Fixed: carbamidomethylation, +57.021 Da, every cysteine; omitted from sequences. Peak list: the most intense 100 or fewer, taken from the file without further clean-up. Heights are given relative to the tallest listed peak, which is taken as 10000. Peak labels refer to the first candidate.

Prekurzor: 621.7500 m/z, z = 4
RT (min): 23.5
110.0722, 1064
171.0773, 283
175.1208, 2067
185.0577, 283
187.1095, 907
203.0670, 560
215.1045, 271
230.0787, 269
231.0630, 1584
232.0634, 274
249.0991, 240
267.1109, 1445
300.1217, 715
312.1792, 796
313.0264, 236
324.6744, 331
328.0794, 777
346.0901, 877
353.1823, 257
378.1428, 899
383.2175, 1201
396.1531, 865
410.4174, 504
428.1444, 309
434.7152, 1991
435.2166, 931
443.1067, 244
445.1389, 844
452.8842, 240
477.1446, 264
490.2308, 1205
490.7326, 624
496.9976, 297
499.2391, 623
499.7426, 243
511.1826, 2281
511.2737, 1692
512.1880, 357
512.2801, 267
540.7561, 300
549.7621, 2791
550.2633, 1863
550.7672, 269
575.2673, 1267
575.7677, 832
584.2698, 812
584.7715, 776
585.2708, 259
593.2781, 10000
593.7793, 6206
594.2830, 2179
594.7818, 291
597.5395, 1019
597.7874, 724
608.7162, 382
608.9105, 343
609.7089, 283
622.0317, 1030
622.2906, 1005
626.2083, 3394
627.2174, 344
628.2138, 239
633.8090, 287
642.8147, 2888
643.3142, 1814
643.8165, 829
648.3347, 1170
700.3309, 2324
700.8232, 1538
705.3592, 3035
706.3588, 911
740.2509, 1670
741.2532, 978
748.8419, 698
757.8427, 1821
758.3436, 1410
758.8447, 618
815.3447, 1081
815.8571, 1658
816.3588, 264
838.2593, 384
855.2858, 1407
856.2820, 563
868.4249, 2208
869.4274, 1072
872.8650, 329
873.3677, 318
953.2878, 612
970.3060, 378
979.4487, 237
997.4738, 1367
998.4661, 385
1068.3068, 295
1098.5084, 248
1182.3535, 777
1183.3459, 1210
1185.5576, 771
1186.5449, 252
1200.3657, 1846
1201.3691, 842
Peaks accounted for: y1 at 175.1208, y2 at 312.1792, y3 at 383.2175, y4 at 511.2737, y5 at 648.3347, y5++ at 324.6744, y6 at 705.3592, y6++ at 353.1823, y7 at 868.4249, y7++ at 434.7152, y8 at 997.4738, y8++ at 499.2391, y9 at 1098.5084, y9++ at 549.7621, y10 at 1185.5576, y10++ at 593.2781, y11++ at 642.8147, y12++ at 700.3309, y13++ at 757.8427, y14++ at 815.3447, y15++ at 872.8650, b2 at 267.1109, b3 at 396.1531, b4 at 511.1826, b5 at 626.2083, b6 at 740.2509, b7 at 855.2858, b7++ at 428.1444, b8 at 970.3060, b10 at 1200.3657, y8-H2O at 979.4487, y8-H2O++ at 490.2308, y9-H2O++ at 540.7561, y10-H2O++ at 584.2698, y11-H2O++ at 633.8090, y13-H2O++ at 748.8419, b2-H2O at 249.0991, b3-H2O at 378.1428, b7-NH3 at 838.2593, b8-NH3 at 953.2878, b8-NH3++ at 477.1446, b9-NH3 at 1068.3068, b10-H2O at 1182.3535, b10-NH3 at 1183.3459, VS internal at 187.1095, DD-CO internal at 203.0670, DV internal at 215.1045, DN internal at 230.0787, DD internal at 231.0630, DDD internal at 346.0901, immonium H at 110.0722, y7++ iso1 at 435.2166, y8-H2O++ iso1 at 490.7326, y8++ iso1 at 499.7426, b4 iso1 at 512.1880, y4 iso1 at 512.2801, y9++ iso1 at 550.2633, y9++ iso2 at 550.7672, y10-H2O++ iso1 at 584.7715, y10-H2O++ iso2 at 585.2708, y10++ iso1 at 593.7793, y10++ iso2 at 594.2830, y10++ iso3 at 594.7818, b5 iso1 at 627.2174, y11++ iso1 at 643.3142, y11++ iso2 at 643.8165, y6 iso1 at 706.3588, b6 iso1 at 741.2532, y13++ iso1 at 758.3436, y13++ iso2 at 758.8447, b7 iso1 at 856.2820, y7 iso1 at 869.4274, y15++ iso1 at 873.3677, b10 iso1 at 1201.3691
Peptide: HEEDDNDDDDVSTEYGHQAHR (prob. 0.99)
Modifications: none; Chemical formula: C98H138N32O45; Theoretical neutral mass: 2482.9494 Da; Intensity explained: 85%; From protein: Sarcoplasmic reticulum histidine-rich calcium-binding protein (HRC, P23327); Location: 300-320; Precursor neutral mass: 2482.971 Da; Stretches of unproven order: H1-E2

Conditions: Sampled organism(s): Homo sapiens. Fragmentation method: HCD.